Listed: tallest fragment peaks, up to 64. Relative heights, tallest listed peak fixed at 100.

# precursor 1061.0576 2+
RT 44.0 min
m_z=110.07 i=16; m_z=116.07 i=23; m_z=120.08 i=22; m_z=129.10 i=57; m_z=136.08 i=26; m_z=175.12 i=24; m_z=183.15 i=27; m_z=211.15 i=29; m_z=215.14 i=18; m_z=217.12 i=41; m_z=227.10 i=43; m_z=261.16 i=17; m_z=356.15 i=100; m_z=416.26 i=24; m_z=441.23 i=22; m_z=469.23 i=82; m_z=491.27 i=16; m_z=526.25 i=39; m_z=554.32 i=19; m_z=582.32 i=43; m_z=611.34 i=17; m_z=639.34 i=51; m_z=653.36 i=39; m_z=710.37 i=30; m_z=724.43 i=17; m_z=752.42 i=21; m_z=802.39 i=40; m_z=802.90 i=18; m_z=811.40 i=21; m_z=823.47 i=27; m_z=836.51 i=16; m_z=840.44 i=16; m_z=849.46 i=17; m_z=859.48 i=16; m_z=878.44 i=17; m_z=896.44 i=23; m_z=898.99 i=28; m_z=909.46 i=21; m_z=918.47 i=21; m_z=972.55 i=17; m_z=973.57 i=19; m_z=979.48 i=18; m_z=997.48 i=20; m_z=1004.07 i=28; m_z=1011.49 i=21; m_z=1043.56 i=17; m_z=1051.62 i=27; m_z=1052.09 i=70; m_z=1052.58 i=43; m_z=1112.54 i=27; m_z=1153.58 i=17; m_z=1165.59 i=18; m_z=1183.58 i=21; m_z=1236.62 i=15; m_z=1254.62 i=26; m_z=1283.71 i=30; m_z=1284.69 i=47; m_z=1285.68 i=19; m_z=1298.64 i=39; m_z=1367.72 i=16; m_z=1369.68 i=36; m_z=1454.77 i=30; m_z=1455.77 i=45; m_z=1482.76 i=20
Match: GIPEEILASISGNHNGTTITP
ID confidence: 45%
Also possible: GIPEEILASVTGNHNGTTITP (45%)
Another sequence also explains some of the peaks.
Matched peaks, assuming the first:
116.07: y1
217.12: y2
840.44: y8
1011.49: y10
1298.64: y13
1369.68: y14
1482.76: y15
526.25: b5
639.34: b6
752.42: b7
823.47: b8
896.44: b18²⁺
918.47: y18-H2O²⁺
611.34: a6
356.15: int. PEE
469.23: int. IPEE
582.32: int. PEEIL
653.36: int. PEEILA
110.07: imm(H)

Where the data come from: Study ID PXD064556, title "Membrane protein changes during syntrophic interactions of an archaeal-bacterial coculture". The study's record names Nitratidesulfovibrio vulgaris str. Hildenborough and Methanococcus maripaludis S2. Conditions of this sample: material: whole cells; medium: CCMA medium, anaerobic, 37 °C; time: stationary phase. The digest was prepared with trypsin. Spectra were acquired by HCD fragmentation; the instrument was Orbitrap Exploris 480.